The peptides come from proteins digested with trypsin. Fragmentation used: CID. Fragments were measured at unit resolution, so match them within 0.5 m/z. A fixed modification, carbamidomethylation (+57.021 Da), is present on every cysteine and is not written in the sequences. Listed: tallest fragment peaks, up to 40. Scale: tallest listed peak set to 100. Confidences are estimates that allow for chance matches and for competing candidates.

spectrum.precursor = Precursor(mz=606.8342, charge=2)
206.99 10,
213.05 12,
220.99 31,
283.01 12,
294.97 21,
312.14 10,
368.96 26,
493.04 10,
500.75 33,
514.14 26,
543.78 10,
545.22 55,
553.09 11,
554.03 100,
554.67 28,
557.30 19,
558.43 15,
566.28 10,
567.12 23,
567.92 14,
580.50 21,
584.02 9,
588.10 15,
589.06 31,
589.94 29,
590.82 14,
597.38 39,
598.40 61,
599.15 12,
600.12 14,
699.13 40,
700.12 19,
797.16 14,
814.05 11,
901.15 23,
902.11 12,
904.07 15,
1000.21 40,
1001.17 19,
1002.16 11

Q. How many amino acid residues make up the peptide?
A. The peptide has 11 residues.

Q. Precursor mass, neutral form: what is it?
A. 1211.654 Da; that is (m/z − 1.00728) times 2.

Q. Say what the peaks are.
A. y_6 699.13, y_7 814.05, y_8 901.15, y_9 1000.21, y_9^2 500.75, y_10^2 557.30, b_2 213.05, b_3 312.14, b_5 514.14, y_5-18 584.02, y_7-17 797.16, prec-18^2 597.38, y_6 isotope 700.12, y_8 isotope 902.11, y_9 isotope 1001.17

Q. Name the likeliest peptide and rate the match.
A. VIVSDPQIDAR (confident)

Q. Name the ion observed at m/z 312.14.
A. m/z 312.14 is labelled b_3, which refers to the first 3 residues (VIV), charge 1+.

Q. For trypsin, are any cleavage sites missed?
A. No site was missed.

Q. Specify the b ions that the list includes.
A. b2, b3 and b5.